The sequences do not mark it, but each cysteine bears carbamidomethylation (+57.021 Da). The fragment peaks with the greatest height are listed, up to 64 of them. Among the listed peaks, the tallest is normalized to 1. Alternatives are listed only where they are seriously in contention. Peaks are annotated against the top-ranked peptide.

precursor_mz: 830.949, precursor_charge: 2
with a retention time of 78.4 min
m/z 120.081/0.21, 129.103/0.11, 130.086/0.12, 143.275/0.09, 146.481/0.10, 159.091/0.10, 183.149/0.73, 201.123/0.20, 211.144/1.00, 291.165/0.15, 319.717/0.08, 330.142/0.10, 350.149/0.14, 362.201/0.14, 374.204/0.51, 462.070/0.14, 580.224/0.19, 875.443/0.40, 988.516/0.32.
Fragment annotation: 211.144 = b2 | 183.149 = a2 | 374.204 = int. PIY | 875.443 = y9 | 988.516 = y10 | 291.165 = y3 | 350.149 = int. YW | 362.201 = y4 | 130.086 = y1-NH3 | 129.103 = y1-H2O | 159.091 = immonium W
Match: LPIYWIVDIDAAGSK
Match confidence: 0.90
Lower-ranked matches: none in contention
Modifications: none
Formula: C79H121N17O22
Share of listed intensity explained: 77%
Backbone bonds with an ion: 5 of 14
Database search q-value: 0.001
Precursor neutral mass: 1659.883 Da
Stretches of unproven order: L1-P2, I3-W5, V7-A11, G13-K15

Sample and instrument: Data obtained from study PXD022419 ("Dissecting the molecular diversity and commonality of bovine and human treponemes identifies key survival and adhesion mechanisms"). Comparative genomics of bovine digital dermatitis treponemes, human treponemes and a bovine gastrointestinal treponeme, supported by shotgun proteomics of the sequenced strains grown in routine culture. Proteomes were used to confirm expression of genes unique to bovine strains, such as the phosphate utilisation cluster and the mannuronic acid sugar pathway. Sample conditions: material: cell pellet. The protein sample was treated with trypsin for digestion. Spectrometer: Q Exactive.